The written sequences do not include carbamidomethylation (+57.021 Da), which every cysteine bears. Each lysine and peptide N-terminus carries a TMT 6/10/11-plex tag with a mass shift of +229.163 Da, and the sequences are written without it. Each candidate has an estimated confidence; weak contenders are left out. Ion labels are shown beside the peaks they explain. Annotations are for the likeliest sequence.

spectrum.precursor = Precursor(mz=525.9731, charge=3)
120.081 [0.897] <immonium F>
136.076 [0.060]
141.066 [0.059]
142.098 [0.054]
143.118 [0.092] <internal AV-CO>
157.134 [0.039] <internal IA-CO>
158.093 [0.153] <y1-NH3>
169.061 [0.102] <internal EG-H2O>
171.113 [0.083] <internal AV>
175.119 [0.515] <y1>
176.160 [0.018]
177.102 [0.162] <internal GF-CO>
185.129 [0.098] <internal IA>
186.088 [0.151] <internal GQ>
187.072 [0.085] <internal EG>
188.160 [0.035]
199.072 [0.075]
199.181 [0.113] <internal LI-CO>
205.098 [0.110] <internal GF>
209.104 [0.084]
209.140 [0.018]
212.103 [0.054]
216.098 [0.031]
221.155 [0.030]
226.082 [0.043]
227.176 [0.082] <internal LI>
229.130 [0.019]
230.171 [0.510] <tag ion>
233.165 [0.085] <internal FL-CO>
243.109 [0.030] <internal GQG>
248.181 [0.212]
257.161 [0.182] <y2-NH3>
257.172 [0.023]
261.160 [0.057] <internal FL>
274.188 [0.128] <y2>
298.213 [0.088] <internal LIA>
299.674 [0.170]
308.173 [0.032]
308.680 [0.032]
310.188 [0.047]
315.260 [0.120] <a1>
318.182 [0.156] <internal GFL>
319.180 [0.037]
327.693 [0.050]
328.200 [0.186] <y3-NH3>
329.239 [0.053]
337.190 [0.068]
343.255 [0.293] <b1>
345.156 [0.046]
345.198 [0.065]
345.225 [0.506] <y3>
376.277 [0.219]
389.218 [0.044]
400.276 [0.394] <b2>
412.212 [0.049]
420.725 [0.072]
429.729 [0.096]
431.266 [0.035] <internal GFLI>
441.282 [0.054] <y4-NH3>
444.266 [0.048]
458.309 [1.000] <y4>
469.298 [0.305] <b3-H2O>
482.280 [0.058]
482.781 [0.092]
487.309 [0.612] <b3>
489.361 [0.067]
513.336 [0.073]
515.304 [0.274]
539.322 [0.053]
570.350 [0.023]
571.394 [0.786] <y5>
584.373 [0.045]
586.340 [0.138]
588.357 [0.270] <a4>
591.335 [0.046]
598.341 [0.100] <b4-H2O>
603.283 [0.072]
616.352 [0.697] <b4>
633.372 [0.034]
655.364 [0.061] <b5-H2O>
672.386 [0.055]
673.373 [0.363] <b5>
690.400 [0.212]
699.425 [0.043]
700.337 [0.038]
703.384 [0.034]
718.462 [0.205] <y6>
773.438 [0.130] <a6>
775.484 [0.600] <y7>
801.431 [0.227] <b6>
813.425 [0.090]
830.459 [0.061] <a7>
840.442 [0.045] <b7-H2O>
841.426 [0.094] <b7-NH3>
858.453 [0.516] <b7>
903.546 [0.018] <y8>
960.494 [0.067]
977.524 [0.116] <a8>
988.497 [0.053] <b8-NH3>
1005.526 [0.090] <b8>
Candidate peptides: {"IGSEGQGFLIAVR": 0.99}
Modifications: only the fixed ones
Chemical formula: C68[13C]4H119N18[15N]O20
From protein: Isobutyryl-CoA dehydrogenase, mitochondrial (ACAD8, Q9UKU7)
Precursor neutral mass: 1574.897 Da
Residues whose order the peaks leave open: none

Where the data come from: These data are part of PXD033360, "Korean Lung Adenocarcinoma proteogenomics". Sample species: Homo sapiens. Recorded for this sample: material: lung tissue; clinical group: never-smoker lung adenocarcinoma without EGFR or ALK alteration; extract: tryptic peptides, high-pH reversed-phase fraction, global proteome; fraction: 9. Digestion: trypsin. Precursors were fragmented using HCD; instrument: Q Exactive.